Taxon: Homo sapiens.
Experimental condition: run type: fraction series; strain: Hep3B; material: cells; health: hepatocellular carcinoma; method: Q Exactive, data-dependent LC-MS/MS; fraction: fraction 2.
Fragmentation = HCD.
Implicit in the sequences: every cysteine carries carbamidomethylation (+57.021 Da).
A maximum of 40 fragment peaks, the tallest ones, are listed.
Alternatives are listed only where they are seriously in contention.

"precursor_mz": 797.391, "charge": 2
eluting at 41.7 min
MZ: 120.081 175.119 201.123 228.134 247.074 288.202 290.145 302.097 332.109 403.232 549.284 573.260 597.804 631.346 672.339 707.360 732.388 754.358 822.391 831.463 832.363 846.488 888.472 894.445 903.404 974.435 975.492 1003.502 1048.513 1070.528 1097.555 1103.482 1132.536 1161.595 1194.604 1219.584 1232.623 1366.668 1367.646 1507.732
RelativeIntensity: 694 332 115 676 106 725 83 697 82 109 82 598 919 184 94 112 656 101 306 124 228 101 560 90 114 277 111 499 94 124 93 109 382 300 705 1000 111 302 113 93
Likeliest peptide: GGLFSEDGVTLDDIR [confident]
Chemical formula: C68H108N18O26 | Monoisotopic mass: 1592.7682 Da | Share of listed intensity explained: 63% | Bond coverage: 11 of 14 | Source protein: Serine/threonine-protein phosphatase 5 (PPP5C, P53041) | Organism: Homo sapiens
Peaks accounted for: 120.081 -> F immonium, 175.119 -> y1, 201.123 -> int(VT), 228.134 -> b3, 288.202 -> y2, 302.097 -> int(EDG), 332.109 -> int(SED), 403.232 -> y3, 573.260 -> b6-H2O, 631.346 -> y5, 732.388 -> y6, 831.463 -> y7, 888.472 -> y8, 1003.502 -> y9, 1132.536 -> y10, 1219.584 -> y11, 1366.668 -> y12